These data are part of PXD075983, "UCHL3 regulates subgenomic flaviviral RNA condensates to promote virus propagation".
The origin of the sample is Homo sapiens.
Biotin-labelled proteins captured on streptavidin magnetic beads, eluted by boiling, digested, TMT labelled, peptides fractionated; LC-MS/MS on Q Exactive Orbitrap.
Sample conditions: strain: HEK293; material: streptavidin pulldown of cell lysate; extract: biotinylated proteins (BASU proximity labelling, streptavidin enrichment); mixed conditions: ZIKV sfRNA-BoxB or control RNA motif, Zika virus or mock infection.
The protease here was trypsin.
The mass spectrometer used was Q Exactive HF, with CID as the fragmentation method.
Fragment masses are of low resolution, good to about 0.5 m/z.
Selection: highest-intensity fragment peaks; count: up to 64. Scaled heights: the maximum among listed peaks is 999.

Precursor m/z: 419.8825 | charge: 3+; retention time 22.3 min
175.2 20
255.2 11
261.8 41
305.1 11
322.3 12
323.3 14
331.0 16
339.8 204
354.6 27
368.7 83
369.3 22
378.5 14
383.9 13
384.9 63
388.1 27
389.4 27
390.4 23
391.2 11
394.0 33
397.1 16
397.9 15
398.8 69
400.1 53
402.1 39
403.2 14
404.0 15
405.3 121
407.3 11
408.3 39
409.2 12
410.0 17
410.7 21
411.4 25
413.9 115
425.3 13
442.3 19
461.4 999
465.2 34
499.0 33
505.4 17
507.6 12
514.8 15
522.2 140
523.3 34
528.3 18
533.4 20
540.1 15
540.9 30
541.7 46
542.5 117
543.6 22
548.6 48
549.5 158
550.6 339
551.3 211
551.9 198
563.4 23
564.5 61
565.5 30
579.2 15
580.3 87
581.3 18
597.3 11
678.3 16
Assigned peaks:
339.8  y5^2
522.2  y4
542.5  b6^2
413.9  precursor-H2O^3
580.3  b2
368.7  b3^2
261.8  y4^2
465.2  b1
523.3  y4 iso1
499.0  b5^2
581.3  b2 iso1
Assignment: [+304.2071]-C[+57.0215]DRPYSR
Confidence: 99%
Mods: a TMTpro tag on the N-terminus and carbamidomethylation on C1
Theoretical neutral mass: 1256.6256 Da
Precursor error: +0.0 ppm
Explained intensity: 22%
Bonds covered: 5 of 6
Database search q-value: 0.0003
Source protein: Tudor domain-containing protein 3 (TDRD3, Q9H7E2)
Organism: Homo sapiens
Order not shown by the fragments: P4-Y5